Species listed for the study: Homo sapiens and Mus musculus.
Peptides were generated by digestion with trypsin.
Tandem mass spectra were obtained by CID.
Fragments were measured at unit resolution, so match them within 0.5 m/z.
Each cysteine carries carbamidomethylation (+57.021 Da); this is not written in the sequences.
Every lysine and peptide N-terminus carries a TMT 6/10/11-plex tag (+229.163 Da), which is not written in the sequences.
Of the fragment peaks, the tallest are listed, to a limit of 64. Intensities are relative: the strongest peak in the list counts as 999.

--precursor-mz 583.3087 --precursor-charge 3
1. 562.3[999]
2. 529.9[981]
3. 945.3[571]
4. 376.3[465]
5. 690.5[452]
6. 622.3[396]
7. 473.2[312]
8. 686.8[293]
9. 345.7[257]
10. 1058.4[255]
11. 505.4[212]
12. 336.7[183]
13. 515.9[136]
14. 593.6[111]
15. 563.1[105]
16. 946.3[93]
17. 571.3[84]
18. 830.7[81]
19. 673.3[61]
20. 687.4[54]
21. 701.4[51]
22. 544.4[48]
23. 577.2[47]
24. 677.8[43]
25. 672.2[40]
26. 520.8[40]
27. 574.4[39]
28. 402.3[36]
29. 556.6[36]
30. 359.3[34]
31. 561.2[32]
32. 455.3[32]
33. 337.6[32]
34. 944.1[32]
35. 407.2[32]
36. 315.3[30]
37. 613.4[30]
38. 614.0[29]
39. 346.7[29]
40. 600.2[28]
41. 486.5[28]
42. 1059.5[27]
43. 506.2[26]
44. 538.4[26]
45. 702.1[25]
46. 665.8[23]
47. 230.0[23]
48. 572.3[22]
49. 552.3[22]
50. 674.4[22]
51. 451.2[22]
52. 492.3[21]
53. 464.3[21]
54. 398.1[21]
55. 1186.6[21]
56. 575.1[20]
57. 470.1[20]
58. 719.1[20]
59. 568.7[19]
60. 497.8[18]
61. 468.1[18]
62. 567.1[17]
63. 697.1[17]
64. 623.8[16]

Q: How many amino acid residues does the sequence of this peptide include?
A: It contains 12 residues.

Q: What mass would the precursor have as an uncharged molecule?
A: The calculation (m/z − 1.00728) × 3 returns 1746.904 Da.

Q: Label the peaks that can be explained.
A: y4^2 = 345.7 | y1 = 376.3 | y5^2 = 402.3 | b7^2 = 473.2 | y2 = 505.4 | y2 isotope = 506.2 | b8^2 = 529.9 | y3-18 = 544.4 | y3 = 562.3 | y8^2 = 575.1 | b9^2 = 593.6 | b4 = 600.2 | b10^2 = 622.3 | b11^2 or y11-18^2 = 686.8 | y4 = 690.5 | b5 = 701.4 | b6 = 830.7 | b7 = 945.3 | b7 isotope = 946.3 | b8 = 1058.4 | b8 isotope = 1059.5 | b9 = 1186.6

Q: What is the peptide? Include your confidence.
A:
1. EGPSTEDIQGEK [almost certain, 99%]

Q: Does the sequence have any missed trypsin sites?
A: Count: 0.

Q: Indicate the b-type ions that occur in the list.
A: b4, b5, b6, b7, b8, b9 and b10.

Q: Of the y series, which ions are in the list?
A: y1, y2, y3, y4, y5 and y8.

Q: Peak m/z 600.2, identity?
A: m/z: 600.2 | Ion: b4 | Description: the first 4 residues (EGPS), charge 1+